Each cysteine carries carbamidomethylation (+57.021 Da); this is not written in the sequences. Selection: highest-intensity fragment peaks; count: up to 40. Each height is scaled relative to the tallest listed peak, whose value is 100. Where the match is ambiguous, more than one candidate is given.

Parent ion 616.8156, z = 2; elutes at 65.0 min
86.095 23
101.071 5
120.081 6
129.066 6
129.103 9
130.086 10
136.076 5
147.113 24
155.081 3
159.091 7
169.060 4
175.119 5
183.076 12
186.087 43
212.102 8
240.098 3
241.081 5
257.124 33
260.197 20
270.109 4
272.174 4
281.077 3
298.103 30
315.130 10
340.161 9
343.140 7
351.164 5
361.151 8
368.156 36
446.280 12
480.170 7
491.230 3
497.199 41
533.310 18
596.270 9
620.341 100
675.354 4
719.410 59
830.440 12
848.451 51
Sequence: QAGQEVSSWLK
Probability correct: 99%
Formula: C54H85N15O18; Theoretical neutral mass: 1231.6197 Da; Mass error: -2.5 ppm; Backbone bonds with an ion: 8 of 10; Source protein: Threonine synthase (SMACR_08873, A0A8S8ZFR0); Species: Sordaria macrospora; Measured neutral mass: 1231.617 Da; Residues whose order the peaks leave open: Q1-G3
Ion assignments: 86.095 imm. L/I, 101.071 a1, 129.066 int(AG), 129.103 y1-H2O, 130.086 y1-NH3, 147.113 y1, 159.091 imm. W, 183.076 b2-NH3, 186.087 int(GQ), 240.098 b3-NH3, 257.124 b3, 260.197 y2, 315.130 int(GQE), 343.140 int(SSW-H2O), 361.151 int(SSW), 368.156 b4-NH3, 446.280 y3, 497.199 b5-NH3, 533.310 y4, 596.270 b6-NH3, 620.341 y5, 719.410 y6, 830.440 y7-H2O, 848.451 y7

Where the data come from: The sample under study is from Sordaria macrospora. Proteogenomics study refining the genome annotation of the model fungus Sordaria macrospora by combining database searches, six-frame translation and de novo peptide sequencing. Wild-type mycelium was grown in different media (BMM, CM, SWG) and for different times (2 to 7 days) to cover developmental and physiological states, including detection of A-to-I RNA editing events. Sample conditions: strain: R19027 (wild type); genotype: wild type; genome: PRJNA391581; material: mycelium; time: 7 days; medium: BMM liquid medium; method: trypsin digestion, pH 8. The protease here was trypsin.